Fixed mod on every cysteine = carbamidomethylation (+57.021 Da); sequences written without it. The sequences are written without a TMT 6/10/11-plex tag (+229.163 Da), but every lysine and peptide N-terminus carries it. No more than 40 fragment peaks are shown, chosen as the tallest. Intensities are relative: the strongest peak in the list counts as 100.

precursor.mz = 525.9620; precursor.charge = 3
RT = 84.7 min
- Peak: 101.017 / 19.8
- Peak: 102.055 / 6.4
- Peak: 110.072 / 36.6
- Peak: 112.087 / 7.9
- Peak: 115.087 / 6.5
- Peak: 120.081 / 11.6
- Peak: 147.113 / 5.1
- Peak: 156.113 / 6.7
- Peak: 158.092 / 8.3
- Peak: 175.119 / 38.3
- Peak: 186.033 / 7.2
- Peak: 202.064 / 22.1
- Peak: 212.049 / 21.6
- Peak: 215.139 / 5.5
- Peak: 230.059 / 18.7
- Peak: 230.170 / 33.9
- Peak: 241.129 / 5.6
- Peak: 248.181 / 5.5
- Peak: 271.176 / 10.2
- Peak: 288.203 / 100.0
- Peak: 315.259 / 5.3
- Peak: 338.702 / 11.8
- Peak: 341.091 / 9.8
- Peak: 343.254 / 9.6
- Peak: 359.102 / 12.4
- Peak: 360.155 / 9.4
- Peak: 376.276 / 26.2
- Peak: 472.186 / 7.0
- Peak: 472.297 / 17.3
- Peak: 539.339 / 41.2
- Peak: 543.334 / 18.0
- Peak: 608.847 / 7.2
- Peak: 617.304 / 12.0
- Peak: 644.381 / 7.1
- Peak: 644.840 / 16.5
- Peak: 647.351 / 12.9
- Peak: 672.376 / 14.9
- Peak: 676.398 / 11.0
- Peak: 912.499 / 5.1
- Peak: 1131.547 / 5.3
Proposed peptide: LEAQ[+0.9840]TRPFDIR - very strong
Mods: deamidation on Q4 | Precursor mass error: +1.4 ppm | Backbone bonds with an ion: 7 of 10 | Neutral mass: 1574.864 Da | Stretches of unproven order: T5-R6, P7-D9
Assigned peaks:
102.055	E immonium
112.087	R-NH3 immonium
120.081	F immonium
158.092	y1-NH3
175.119	y1
230.170	intact tag
271.176	y2-NH3
288.203	y2
315.259	a1
343.254	b1
360.155	int PFD
472.297	b2
543.334	b3
644.381	a4
644.840	b9++
647.351	y5
672.376	b4
912.499	b6-NH3

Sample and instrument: The analysed material came from Mus musculus. Recorded for this sample: material: heart; mixed conditions: sexes and strains or genotypes in one TMT set; fraction: 3. Proteins were digested with trypsin. Spectra were acquired by HCD fragmentation; the instrument was Q Exactive HF.